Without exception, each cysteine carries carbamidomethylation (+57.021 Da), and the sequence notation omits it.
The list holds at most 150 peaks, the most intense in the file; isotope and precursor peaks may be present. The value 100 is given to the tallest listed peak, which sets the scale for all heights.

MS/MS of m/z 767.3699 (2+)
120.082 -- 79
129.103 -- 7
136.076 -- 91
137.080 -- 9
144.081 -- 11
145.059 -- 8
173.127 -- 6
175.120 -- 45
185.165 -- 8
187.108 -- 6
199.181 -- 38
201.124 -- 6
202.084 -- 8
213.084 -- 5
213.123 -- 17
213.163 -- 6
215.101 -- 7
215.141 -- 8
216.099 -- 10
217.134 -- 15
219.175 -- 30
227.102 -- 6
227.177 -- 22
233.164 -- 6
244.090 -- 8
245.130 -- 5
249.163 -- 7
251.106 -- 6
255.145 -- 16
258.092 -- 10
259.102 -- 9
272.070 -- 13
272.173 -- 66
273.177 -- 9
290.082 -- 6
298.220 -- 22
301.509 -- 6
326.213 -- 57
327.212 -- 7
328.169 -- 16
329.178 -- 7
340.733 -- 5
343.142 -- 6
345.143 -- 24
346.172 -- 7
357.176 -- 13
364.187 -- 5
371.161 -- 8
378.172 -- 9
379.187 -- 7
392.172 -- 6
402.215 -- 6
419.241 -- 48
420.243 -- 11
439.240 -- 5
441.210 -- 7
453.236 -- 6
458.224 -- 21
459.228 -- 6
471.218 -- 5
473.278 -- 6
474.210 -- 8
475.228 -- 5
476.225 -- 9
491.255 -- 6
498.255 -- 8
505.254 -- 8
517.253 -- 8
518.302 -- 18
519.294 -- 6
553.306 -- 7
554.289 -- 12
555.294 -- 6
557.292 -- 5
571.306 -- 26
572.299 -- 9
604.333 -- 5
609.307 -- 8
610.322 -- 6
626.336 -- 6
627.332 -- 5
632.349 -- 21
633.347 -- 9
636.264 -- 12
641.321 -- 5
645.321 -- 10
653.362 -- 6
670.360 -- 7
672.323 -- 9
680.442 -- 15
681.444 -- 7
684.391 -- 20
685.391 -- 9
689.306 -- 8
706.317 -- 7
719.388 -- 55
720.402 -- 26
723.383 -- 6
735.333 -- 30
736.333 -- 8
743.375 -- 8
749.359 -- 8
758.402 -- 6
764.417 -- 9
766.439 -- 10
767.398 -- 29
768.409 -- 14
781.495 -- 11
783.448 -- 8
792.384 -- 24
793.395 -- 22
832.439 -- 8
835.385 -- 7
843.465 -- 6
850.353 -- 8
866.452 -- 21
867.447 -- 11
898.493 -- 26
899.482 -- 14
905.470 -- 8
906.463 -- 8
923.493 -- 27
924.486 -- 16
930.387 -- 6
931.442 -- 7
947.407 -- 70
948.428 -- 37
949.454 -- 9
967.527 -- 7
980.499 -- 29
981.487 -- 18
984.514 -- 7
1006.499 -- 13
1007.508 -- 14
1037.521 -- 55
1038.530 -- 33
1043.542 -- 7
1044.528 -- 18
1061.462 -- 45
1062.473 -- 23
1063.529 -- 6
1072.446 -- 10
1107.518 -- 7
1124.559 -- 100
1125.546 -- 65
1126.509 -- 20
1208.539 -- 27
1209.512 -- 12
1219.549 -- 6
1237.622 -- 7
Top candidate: (fo)-LALFNPDVCWDR
Posterior probability: 0.85
Lower-ranked matches: another sequence or form [0.15]
Mods: formylation on the N-terminus
Formula: C69H100N18O20S
Theoretical neutral mass: 1532.7082 Da
Precursor mass error: +11.1 ppm
Backbone bonds with an ion: 9 of 11
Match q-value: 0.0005
Protein: Cytochrome c oxidase subunit NDUFA4 (NDUFA4, O00483)
Residues: 36-47
Protein's organism: Homo sapiens
Precursor neutral mass: 1532.725 Da
Order taken from the database: L1-A2, W10-D11
Peak identities:
y1 +R	175.12
y3 +WD	476.23
y4 +C	636.26
y5 +V	735.33
y6 +D	850.35
y7 +P	947.41
y7 2+	474.21
y8 +N	1061.46
y9 +F	1208.54
b2 +(fo)-LA	213.12
b3 +L	326.21
b4 +F	473.28
y3-H2O	458.22
y7-NH3	930.39
a3	298.22
imm(F)	120.08
y3-H2O M+1	459.23
y5 M+1	736.33
y8 M+1	1062.47

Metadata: Sample from Homo sapiens. Digestion protease: trypsin. For these measurements the instrument was Q Exactive HF and fragmentation was done by HCD.